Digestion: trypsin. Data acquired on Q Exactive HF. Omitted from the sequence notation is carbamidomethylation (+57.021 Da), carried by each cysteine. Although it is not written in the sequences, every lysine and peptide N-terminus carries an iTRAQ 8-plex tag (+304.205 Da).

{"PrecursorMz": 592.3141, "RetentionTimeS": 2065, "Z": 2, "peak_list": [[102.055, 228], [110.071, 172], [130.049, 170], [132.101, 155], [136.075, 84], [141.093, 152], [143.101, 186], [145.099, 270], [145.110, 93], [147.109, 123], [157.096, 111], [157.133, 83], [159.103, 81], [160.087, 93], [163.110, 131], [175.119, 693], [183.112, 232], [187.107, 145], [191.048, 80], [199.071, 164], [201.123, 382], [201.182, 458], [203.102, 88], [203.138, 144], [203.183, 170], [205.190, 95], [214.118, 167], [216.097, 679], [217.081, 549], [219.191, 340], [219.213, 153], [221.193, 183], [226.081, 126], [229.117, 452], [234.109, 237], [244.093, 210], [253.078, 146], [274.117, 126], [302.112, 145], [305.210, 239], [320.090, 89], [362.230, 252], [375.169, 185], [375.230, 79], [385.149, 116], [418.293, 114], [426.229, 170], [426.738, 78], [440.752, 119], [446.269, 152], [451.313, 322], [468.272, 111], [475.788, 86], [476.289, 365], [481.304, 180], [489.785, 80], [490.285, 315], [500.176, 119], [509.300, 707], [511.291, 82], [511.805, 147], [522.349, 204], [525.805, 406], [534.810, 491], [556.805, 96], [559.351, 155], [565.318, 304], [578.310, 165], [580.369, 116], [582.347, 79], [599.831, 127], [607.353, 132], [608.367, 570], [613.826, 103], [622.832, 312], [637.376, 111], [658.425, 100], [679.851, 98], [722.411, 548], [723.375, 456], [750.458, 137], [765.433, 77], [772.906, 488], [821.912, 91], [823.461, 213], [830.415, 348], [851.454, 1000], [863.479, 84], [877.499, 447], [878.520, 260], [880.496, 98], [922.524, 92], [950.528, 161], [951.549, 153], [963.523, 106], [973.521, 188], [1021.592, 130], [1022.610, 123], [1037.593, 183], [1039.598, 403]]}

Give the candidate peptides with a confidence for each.
GFVNEVNT (prob. 98%)

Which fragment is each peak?
- 851.454: b5
- 509.300: b2
- 216.097: y2-H2O
- 608.367: b3
- 217.081: y2-NH3
- 722.411: b4
- 362.230: b1
- 305.210: cleaved tag
- 234.109: y2
- 102.055: y1-H2O
- 823.461: a5
- 481.304: a2
- 950.528: b6
- 580.369: a3
- 922.524: a6